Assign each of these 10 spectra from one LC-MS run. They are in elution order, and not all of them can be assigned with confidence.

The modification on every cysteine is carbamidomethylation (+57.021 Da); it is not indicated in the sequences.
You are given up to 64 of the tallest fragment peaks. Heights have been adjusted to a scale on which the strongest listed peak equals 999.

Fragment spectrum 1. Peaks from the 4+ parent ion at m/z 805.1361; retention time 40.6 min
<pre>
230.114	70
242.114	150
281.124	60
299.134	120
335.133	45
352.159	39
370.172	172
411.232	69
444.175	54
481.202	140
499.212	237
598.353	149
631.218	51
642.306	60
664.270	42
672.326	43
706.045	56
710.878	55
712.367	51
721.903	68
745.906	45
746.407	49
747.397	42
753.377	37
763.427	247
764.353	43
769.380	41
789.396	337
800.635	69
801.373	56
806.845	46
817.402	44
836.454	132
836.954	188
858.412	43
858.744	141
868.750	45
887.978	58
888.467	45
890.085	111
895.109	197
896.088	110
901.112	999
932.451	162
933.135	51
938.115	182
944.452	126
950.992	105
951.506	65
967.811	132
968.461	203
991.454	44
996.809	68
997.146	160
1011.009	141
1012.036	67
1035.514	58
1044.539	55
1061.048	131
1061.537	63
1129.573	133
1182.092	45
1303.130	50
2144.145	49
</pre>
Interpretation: GATSAEPGSSNHTNMGNLAVLSQGN(+0.98)TSSSRRK
Probability correct: 0.50
Other candidates: GATSAEPGSSNHTNMGNLAVLSQ(+0.98)GNTSSSRRK (prob. 0.20); GATSAEPGSSNHTN(+0.98)MGNLAVLSQGNTSSSRRK (prob. 0.05); GATSAEPGSSN(+0.98)HTNMGNLAVLSQGNTSSSRRK (prob. 0.05)
Too few site-determining ions to place the modification firmly.
Species: Homo sapiens
Measured neutral mass: 3216.515 Da
Labelled peaks, assuming the first:
m/z 230.114: b3
m/z 242.114: internal PGS
m/z 299.134: b4-H2O
m/z 370.172: b5-H2O
m/z 411.232: y7++
m/z 499.212: b6-H2O
m/z 710.878: y13++
m/z 746.407: y14++
m/z 800.635: parent-H2O++++
m/z 868.750: y25+++
m/z 888.467: y17++
m/z 901.112: y26+++
m/z 967.811: y28+++
m/z 996.809: y29+++
m/z 997.146: y29+++ iso1
m/z 1011.009: y19++
m/z 1061.537: y20++

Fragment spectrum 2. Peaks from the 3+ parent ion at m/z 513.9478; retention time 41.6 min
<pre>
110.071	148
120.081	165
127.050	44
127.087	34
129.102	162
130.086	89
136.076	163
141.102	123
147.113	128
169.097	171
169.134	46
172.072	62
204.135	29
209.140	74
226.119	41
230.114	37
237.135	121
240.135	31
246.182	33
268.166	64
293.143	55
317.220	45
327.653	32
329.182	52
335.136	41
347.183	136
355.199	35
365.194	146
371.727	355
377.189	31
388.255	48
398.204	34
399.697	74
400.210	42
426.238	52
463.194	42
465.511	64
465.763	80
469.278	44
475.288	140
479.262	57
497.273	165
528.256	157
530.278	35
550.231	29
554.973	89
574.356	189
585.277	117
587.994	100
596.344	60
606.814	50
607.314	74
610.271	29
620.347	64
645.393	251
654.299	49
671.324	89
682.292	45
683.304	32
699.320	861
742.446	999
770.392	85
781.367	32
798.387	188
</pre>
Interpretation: HVQYGNVPAVSAAVK
Probability correct: 0.99
Other candidates: n/a
Modifications: none
Explained intensity: 81%
Species: Homo sapiens
Measured neutral mass: 1538.822 Da
Labelled peaks:
m/z 110.071: Imm-H
m/z 129.102: y1-H2O
m/z 130.086: y1-NH3
m/z 136.076: Imm-Y
m/z 141.102: internal PA-CO
m/z 147.113: y1
m/z 169.097: internal PA
m/z 172.072: internal GN
m/z 209.140: a2
m/z 230.114: internal SAA
m/z 237.135: b2
m/z 246.182: y2
m/z 268.166: internal VPA
m/z 293.143: b5++
m/z 317.220: y3
m/z 329.182: internal AVSA
m/z 335.136: internal YGN
m/z 347.183: b3-H2O
m/z 355.199: internal PAVS
m/z 365.194: b3
m/z 371.727: y8++
m/z 388.255: y4
m/z 399.697: b7++
m/z 426.238: internal PAVSA
m/z 463.194: internal QYGN
m/z 469.278: y10-H2O++
m/z 475.288: y5
m/z 497.273: internal PAVSAA
m/z 528.256: b4
m/z 574.356: y6
m/z 585.277: b5
m/z 645.393: y7
m/z 671.324: a6
m/z 682.292: b6-NH3
m/z 699.320: b6
m/z 742.446: y8
m/z 770.392: a7
m/z 781.367: b7-NH3
m/z 798.387: b7

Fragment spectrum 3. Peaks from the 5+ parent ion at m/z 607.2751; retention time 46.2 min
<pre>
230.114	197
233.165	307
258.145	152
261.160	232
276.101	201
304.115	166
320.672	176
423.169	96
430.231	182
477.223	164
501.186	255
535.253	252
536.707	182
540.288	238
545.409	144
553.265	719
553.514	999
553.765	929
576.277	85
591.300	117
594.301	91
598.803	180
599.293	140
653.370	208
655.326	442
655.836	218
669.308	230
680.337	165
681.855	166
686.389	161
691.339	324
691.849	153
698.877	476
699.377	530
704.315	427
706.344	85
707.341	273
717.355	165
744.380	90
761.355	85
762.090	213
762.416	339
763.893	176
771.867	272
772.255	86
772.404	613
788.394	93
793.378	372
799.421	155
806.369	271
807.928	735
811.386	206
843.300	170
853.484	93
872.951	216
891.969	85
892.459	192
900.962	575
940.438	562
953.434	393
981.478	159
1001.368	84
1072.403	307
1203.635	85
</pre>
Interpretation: TQETHECDACGEAFNCRISLIQHQK
Probability correct: 0.90
Other candidates: n/a
Modifications: only the fixed ones
Explained intensity: 31%
Species: Homo sapiens
Measured neutral mass: 3031.339 Da
Labelled peaks:
m/z 230.114: b2
m/z 258.145: y2-NH3
m/z 501.186: b8++
m/z 536.707: b9++
m/z 540.288: y4
m/z 653.370: y5
m/z 698.877: y11++
m/z 699.377: y11++ iso1
m/z 763.893: y12-NH3++
m/z 772.404: y12++
m/z 799.421: y13-NH3++
m/z 807.928: y13++
m/z 853.484: y7
m/z 891.969: y15-H2O++
m/z 892.459: y15-NH3++
m/z 900.962: y15++
m/z 1001.368: b8
m/z 1072.403: b9

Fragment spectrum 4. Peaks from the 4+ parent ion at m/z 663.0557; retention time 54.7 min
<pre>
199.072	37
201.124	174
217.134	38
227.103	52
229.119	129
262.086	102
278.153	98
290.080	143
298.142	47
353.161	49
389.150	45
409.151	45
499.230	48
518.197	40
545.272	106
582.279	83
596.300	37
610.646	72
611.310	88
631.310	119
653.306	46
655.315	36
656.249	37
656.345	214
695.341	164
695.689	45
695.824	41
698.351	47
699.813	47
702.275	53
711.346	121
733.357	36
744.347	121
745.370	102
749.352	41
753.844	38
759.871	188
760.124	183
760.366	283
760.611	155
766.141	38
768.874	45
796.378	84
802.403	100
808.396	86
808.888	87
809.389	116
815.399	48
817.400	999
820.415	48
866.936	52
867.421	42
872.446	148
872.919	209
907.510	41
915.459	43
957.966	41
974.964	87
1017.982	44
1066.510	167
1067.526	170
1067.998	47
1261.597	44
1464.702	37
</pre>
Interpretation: VECEPSWQPFQGHCYRLQAEK
Probability correct: 0.99
Other candidates: n/a
Modifications: only the fixed ones
Explained intensity: 59%
Species: Homo sapiens
Measured neutral mass: 2648.194 Da
Labelled peaks:
m/z 201.124: a2
m/z 227.103: internal EP
m/z 229.119: b2
m/z 262.086: internal EC-CO
m/z 290.080: internal EC
m/z 389.150: b3
m/z 499.230: internal PSWQ
m/z 518.197: b4
m/z 545.272: y13+++
m/z 631.310: y10++
m/z 695.341: y11++
m/z 702.275: b6
m/z 711.346: y17+++
m/z 759.871: y12-H2O++
m/z 760.366: y12-NH3++
m/z 768.874: y12++
m/z 808.396: y13-H2O++
m/z 808.888: y13-NH3++
m/z 809.389: y13-NH3++ iso1
m/z 817.400: y13++
m/z 872.919: y14-NH3++
m/z 907.510: y7
m/z 1017.982: y16++
m/z 1066.510: y17++
m/z 1067.526: y8
m/z 1261.597: y10

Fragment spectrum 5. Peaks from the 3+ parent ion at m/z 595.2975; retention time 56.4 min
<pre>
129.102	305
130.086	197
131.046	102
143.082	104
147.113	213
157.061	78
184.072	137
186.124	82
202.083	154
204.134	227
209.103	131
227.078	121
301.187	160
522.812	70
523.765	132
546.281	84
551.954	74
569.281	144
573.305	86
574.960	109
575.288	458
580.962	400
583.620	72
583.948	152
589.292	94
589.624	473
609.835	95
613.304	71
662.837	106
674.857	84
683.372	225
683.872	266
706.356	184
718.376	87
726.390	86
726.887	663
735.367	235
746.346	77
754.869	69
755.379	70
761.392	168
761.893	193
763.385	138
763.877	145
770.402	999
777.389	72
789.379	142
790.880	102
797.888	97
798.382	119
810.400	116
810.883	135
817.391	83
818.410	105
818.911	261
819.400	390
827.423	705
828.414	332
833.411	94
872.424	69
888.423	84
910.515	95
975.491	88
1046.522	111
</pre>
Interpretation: (+43.01)-SNSSFMSRERELLGK
Probability correct: 0.99
Other candidates: n/a
Modifications: carbamylation on the N-terminus
Explained intensity: 54%
Species: Homo sapiens
Measured neutral mass: 1782.871 Da
Labelled peaks:
m/z 129.102: y1-H2O
m/z 130.086: y1-NH3
m/z 131.046: b1
m/z 147.113: y1
m/z 184.072: internal NS-H2O
m/z 186.124: y2-H2O
m/z 202.083: internal NS
m/z 204.134: y2
m/z 227.078: b2-H2O
m/z 551.954: y14+++
m/z 589.292: parent-H2O+++
m/z 589.624: parent-NH3+++
m/z 609.835: y10++
m/z 674.857: y11-NH3++
m/z 683.372: y11++
m/z 683.872: y11++ iso1
m/z 718.376: y12-NH3++
m/z 726.887: y12++
m/z 761.392: y13-H2O++
m/z 761.893: y13-NH3++
m/z 770.402: y13++
m/z 790.880: b13++
m/z 810.883: b14-NH3++
m/z 818.911: y14-NH3++
m/z 827.423: y14++

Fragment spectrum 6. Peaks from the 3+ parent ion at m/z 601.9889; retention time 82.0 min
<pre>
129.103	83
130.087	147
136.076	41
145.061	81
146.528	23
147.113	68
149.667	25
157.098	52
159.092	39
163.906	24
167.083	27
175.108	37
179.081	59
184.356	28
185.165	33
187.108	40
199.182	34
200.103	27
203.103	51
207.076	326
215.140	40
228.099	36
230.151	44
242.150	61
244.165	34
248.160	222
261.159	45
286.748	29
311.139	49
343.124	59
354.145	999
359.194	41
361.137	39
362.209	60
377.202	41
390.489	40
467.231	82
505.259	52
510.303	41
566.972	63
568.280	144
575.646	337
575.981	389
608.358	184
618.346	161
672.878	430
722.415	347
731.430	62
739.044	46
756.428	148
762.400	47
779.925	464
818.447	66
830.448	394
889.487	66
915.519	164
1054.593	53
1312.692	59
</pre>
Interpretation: (+43.01)-TTDVEGRLSALLQETK
Probability correct: 0.99
Other candidates: n/a
Modifications: carbamylation on the N-terminus
Explained intensity: 45%
Species: Homo sapiens
Measured neutral mass: 1802.945 Da
Labelled peaks:
m/z 129.103: y1-H2O
m/z 130.087: y1-NH3
m/z 145.061: b1
m/z 147.113: y1
m/z 228.099: b2-H2O
m/z 230.151: y2-H2O
m/z 242.150: internal LQ
m/z 248.160: y2
m/z 343.124: b3-H2O
m/z 359.194: y3-H2O
m/z 361.137: b3
m/z 377.202: y3
m/z 505.259: y4
m/z 608.358: y11++
m/z 618.346: y5
m/z 672.878: y12++
m/z 722.415: y13++
m/z 731.430: y6
m/z 779.925: y14++
m/z 830.448: y15++
m/z 889.487: y8

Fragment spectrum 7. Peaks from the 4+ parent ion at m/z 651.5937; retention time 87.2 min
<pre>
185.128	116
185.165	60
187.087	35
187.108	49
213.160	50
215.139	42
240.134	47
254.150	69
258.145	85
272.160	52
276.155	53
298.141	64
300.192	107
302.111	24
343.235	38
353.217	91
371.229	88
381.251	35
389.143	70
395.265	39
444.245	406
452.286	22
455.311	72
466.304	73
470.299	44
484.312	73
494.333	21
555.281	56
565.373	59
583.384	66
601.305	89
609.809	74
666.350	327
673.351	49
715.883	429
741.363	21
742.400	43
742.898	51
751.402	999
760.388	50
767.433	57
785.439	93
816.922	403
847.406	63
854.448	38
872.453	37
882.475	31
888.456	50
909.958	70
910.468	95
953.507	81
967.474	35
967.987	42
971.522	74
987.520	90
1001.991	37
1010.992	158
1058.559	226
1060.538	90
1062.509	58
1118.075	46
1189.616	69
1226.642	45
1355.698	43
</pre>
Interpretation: LASVLVSDWMAVIRSQSSTQPAEK
Probability correct: 0.99
Other candidates: n/a
Modifications: none
Explained intensity: 80%
Species: Homo sapiens
Measured neutral mass: 2602.346 Da
Labelled peaks:
m/z 185.128: b2
m/z 185.165: internal VL-CO
m/z 187.108: internal SV
m/z 213.160: internal VL
m/z 254.150: b3-H2O
m/z 258.145: y2-H2O
m/z 272.160: b3
m/z 276.155: y2
m/z 298.141: internal PAE
m/z 300.192: internal SVL
m/z 302.111: internal DW
m/z 343.235: a4
m/z 353.217: b4-H2O
m/z 371.229: b4
m/z 389.143: internal SDW
m/z 444.245: y4
m/z 466.304: b5-H2O
m/z 484.312: b5
m/z 555.281: y5-NH3
m/z 565.373: b6-H2O
m/z 583.384: b6
m/z 609.809: y11++
m/z 666.350: y12++
m/z 673.351: y6
m/z 715.883: y13++
m/z 742.400: y14-H2O++
m/z 742.898: y14-H2O++ iso1
m/z 751.402: y14++
m/z 760.388: y7
m/z 767.433: b8-H2O
m/z 785.439: b8
m/z 816.922: y15++
m/z 847.406: y8
m/z 909.958: y16++
m/z 910.468: y16++ iso1
m/z 953.507: b9-H2O
m/z 967.474: y17++
m/z 971.522: b9
m/z 1001.991: y18-H2O++
m/z 1010.992: y18++
m/z 1062.509: y10

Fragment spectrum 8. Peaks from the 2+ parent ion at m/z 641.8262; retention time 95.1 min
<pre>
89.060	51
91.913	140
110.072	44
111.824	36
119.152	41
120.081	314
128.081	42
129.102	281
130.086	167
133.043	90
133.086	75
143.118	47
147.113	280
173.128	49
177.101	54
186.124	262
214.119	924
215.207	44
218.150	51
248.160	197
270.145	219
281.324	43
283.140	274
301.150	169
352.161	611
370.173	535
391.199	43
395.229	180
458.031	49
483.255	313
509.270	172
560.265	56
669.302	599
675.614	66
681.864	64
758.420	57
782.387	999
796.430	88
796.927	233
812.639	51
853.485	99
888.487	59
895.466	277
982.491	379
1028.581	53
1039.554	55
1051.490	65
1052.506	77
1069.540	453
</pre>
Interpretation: (+43.01)-GLSSLLCNFTK
Probability correct: 0.99
Other candidates: n/a
Modifications: carbamylation on the N-terminus
Explained intensity: 69%
Species: Homo sapiens
Measured neutral mass: 1281.638 Da
Labelled peaks:
m/z 120.081: Imm-F
m/z 129.102: y1-H2O
m/z 130.086: y1-NH3
m/z 133.043: Imm-C(cam)
m/z 147.113: y1
m/z 186.124: a2
m/z 214.119: b2
m/z 248.160: y2
m/z 283.140: b3-H2O
m/z 301.150: b3
m/z 370.173: b4-H2O
m/z 395.229: y3
m/z 483.255: b5-H2O
m/z 509.270: y4
m/z 669.302: y5
m/z 782.387: y6
m/z 895.466: y7
m/z 1052.506: y9-NH3
m/z 1069.540: y9

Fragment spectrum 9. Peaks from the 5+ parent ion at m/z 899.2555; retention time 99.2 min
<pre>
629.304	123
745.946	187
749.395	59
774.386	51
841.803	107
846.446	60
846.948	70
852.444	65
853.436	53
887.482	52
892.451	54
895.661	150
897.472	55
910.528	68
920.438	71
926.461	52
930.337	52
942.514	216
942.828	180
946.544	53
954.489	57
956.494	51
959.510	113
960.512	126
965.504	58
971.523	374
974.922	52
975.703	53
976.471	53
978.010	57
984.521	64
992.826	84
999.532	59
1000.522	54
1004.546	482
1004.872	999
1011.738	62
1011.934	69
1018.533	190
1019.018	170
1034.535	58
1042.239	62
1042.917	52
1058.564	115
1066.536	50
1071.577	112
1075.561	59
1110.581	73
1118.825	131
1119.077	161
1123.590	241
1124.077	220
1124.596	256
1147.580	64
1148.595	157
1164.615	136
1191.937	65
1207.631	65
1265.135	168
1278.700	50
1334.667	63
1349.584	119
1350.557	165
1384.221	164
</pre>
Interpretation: ASNGLWYQMNDSIVSTSDIRSVLSQQAYVLFYIRSHDVK selected as M+1
Probability correct: 0.40
Other candidates: ASNGLWYQMNDSIVSTSDIRSVLSQ(+0.98)QAYVLFYIRSHDVK (prob. 0.05); ASNGLWYQMNDSIVSTSDIRSVLSQQ(+0.98)AYVLFYIRSHDVK (prob. 0.05)
Measured neutral mass: 4491.241 Da (M+1 peak)
Labelled peaks, assuming the first:
m/z 629.304: b6
m/z 895.661: parent-NH3^5
m/z 920.438: b8
m/z 942.514: y24+++
m/z 971.523: y25+++
m/z 999.532: y8-H2O
m/z 1000.522: y8-NH3
m/z 1004.546: y26+++
m/z 1004.872: y26+++ iso1
m/z 1042.239: y27+++
m/z 1147.580: y30+++
m/z 1164.615: y9
m/z 1349.584: b12-H2O
m/z 1350.557: b12-NH3

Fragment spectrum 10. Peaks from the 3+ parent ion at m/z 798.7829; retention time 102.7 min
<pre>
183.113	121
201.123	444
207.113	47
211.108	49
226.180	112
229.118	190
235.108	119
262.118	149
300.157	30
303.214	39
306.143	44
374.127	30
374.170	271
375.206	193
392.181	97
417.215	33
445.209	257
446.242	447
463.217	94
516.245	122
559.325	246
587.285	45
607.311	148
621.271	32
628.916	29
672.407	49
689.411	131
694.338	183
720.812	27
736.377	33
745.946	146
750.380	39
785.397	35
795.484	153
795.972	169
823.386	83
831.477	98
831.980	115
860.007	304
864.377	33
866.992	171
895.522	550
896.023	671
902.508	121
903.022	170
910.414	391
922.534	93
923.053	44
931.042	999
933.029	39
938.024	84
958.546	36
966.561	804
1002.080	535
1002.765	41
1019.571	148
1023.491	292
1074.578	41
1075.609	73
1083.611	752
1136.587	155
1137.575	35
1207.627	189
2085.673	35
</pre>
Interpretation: EVYAAAAEVLGLILRYVMERK
Probability correct: 0.99
Other candidates: n/a
Modifications: none
Explained intensity: 62%
Species: Homo sapiens
Measured neutral mass: 2393.327 Da
Labelled peaks:
m/z 201.123: a2
m/z 207.113: internal YA-CO
m/z 211.108: b2-H2O
m/z 229.118: b2
m/z 235.108: internal YA
m/z 300.157: internal AEV
m/z 303.214: y2
m/z 306.143: internal YAA
m/z 374.170: b3-H2O
m/z 392.181: b3
m/z 445.209: b4-H2O
m/z 463.217: b4
m/z 516.245: b5-H2O
m/z 587.285: b6-H2O
m/z 689.411: y11++
m/z 745.946: y12++
m/z 795.484: y13++
m/z 860.007: y14++
m/z 866.992: b16++
m/z 895.522: y15++
m/z 896.023: y15++ iso1
m/z 922.534: y16-NH3++
m/z 931.042: y16++
m/z 966.561: y17++
m/z 1002.080: y18++
m/z 1083.611: y19++

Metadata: Sample origin: Homo sapiens. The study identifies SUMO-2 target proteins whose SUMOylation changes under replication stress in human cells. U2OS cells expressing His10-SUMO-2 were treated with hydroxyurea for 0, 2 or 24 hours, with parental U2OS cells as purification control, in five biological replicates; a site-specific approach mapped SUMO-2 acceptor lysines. Sample conditions: strain: U2OS; treatment: hydroxyurea; time: 2 h; extract: His10-SUMO-2 conjugate purification (denaturing). Digestion protease: trypsin. Spectra were acquired by HCD fragmentation.